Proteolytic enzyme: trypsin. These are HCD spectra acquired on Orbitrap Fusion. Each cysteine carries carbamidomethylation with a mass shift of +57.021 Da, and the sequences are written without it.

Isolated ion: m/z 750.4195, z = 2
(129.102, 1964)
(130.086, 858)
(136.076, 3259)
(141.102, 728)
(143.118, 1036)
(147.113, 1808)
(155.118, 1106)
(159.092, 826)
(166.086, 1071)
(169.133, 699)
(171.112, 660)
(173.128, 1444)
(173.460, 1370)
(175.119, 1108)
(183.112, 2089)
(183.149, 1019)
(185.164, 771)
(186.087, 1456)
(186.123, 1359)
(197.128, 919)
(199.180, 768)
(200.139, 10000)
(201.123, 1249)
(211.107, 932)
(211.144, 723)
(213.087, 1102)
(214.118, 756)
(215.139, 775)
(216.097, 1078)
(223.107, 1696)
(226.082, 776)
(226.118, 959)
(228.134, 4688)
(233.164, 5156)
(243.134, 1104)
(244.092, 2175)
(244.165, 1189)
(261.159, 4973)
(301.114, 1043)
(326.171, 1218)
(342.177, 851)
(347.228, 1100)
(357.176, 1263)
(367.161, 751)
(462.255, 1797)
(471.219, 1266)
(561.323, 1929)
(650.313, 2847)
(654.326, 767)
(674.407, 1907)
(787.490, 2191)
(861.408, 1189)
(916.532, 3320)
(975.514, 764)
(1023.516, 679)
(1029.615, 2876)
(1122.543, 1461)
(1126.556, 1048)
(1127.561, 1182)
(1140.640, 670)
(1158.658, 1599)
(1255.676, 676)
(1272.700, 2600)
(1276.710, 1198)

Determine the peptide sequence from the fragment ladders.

The precursor, m/z 750.4195 with charge state 2+, has neutral mass 1498.824 Da.

Here is the y series, read from the C-terminus and starting from water plus a proton (19.018):
y1 147.113: +128.095 = K
y3 347.228: +200.115 = tentatively L/I + S, or T + V, order unknown
y4 462.255: +115.027 = D
y5 561.323: +99.068 = V
y6 674.407: +113.084 = L/I
y7 787.490: +113.083 = L/I
y8 916.532: +129.042 = E
y9 1029.615: +113.083 = L/I
y10 1158.658: +129.043 = E
y11 1272.700: +114.042 = N
Difference between MH+ and the last y ion: 227.13 = tentatively A + R, or L/I + N, or Q + V, order unknown

The b ions, taken from the N-terminus, build up from a proton (1.007):
b2 228.134: +227.127 = tentatively A + R, or L/I + N, or Q + V, order unknown
b3 342.177: +114.043 = N
b4 471.219: +129.042 = E

Putting the steps together: <227.127>NELELLVD<200.115>K. This is not a full sequence. Mass does not tell L from I, so L stands for either.

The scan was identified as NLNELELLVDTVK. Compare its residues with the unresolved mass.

The gap of 227.127 is NL, calculated 227.127.
The gap of 200.115 is TV, calculated 200.116.
Whole peptide: calculated 1498.824 Da, measured 1498.824.

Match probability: 99%
Fragment ions:
- a2, 200.139
- b2, 228.134
- y8, 916.532
- y9, 1029.615
- y11, 1272.700
- y7, 787.490
- y1-H2O, 129.102
- y5, 561.323
- y6, 674.407
- y1, 147.113
- y4, 462.255
- y10, 1158.658
- b4, 471.219
- int LNE, 357.176
- y3, 347.228
- b2-NH3, 211.107
- y1-NH3, 130.086
- b3, 342.177
- y11-NH3, 1255.676
- y10-H2O, 1140.640